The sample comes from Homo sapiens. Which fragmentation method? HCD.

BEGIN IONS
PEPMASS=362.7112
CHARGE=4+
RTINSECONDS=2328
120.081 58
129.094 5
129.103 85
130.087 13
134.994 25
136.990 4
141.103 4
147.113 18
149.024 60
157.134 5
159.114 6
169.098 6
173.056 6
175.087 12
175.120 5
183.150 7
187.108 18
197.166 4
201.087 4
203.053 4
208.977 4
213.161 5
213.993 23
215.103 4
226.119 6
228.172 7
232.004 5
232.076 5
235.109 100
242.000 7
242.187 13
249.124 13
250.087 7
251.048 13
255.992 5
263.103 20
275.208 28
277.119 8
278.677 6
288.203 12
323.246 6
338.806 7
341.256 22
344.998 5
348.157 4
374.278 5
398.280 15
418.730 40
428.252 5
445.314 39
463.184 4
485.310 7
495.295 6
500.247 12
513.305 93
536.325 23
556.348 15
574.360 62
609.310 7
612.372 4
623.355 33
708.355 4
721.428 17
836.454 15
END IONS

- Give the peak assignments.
  147.113 y1 +K
275.208 y2 +K
374.278 y3 +V
445.314 y4 +A
574.360 y5 +E
721.428 y6 +F
836.454 y7 +D
418.730 y7^2
242.187 b2 +KL
341.256 b3 +V
398.280 b4 +G
513.305 b5 +D
612.372 b6 +V
129.103 y1-H2O
130.087 y1-NH3
556.348 y5-H2O
278.677 y5-H2O^2
323.246 b3-H2O
495.295 b5-H2O
485.310 a5
173.056 internal-GD
187.108 internal-DV-CO
201.087 internal-EA
213.161 internal-LV
215.103 internal-DV
228.172 internal-VK
235.109 internal-DF-CO
249.124 internal-FE-CO
263.103 internal-DF
277.119 internal-FE
348.157 internal-FEA
428.252 internal-EAVK
463.184 internal-DFEA
120.081 immonium F

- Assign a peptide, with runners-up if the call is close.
  #1 KLVGDVDFEAVKK, 0.99

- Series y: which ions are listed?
  y1, y2, y3, y4, y5, y6 and y7.

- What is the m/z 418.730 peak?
  The peak at m/z 418.730 belongs to y7^2, i.e. the last 7 residues (DFEAVKK), charge 2+.